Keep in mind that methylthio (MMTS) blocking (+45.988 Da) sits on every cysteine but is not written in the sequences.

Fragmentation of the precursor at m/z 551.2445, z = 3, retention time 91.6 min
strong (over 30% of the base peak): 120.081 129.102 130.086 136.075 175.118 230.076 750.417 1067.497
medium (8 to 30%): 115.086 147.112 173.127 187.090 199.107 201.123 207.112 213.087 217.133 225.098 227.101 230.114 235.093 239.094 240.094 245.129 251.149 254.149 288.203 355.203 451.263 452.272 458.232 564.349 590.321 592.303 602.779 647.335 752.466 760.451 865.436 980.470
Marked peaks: [(175.118, "y1 +R"), (288.203, "y2 +L"), (451.263, "y3 +Y"), (564.349, "y4 +L"), (750.417, "y6 +GE"), (865.436, "y7 +N(+0.98)"), (980.470, "y8 +D"), (1067.497, "y9 +S"), (602.779, "y10²⁺ +H"), (235.093, "a2"), (136.075, "imm(Y)")]
Leading candidate: LCNAHSDN(+0.98)GELYLR 99%
Elemental formula: C68H106N20O24S2
Calculated mass: 1650.7130 Da
Matched intensity: 34%
Source protein: Nucleoporin NUP120 (NUP120, P35729)
Residues: 925-938
Taxon: Saccharomyces cerevisiae
Residues whose order the peaks leave open: L1-A4, G9-E10

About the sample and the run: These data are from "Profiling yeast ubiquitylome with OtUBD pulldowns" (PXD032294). In terms of species, the sample is from Saccharomyces cerevisiae. Proteolysis was carried out with trypsin. Recorded on Q Exactive.